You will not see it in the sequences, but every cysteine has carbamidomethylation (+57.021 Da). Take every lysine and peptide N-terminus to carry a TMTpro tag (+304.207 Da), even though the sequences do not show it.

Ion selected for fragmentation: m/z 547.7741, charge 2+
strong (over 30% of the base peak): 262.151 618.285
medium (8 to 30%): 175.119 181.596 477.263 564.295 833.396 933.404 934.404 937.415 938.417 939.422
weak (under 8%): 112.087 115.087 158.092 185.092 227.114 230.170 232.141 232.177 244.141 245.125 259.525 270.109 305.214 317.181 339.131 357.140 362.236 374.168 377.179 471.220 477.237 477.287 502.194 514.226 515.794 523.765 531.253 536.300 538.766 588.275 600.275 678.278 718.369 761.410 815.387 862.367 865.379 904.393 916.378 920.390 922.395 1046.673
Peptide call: GDSPGDSR, very strong
Elemental formula: C37[13C]7H72N12[15N]2O18 | Calculated mass: 1093.5325 Da | Share of listed intensity explained: 68% | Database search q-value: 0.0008 | Measured neutral mass: 1093.534 Da
Matched peaks: immonium R-NH3 at 112.087, y1-NH3 at 158.092, y1 at 175.119, int. SP at 185.092, y2-H2O at 244.141, y2-NH3 at 245.125, y2 at 262.151, int. PGD at 270.109, intact tag at 305.214, int. DSPG at 357.140, b1 at 362.236, y3 at 377.179, b2 at 477.263, y5-NH3 at 514.226, y5 at 531.253, a3 at 536.300, precursor-H2O++ at 538.766, b3 at 564.295, y6-H2O at 600.275, y6 at 618.285, b5 at 718.369, b6-H2O at 815.387, b6 at 833.396

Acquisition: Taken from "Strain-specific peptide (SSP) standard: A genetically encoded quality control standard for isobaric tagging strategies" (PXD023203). Sampled organism(s): Mus musculus. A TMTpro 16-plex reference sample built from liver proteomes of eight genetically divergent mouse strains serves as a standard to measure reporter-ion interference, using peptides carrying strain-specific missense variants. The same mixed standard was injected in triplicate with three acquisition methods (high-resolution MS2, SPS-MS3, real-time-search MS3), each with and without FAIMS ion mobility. The proteins underwent trypsin digestion. The spectra come from Orbitrap Eclipse, and fragmentation was by HCD.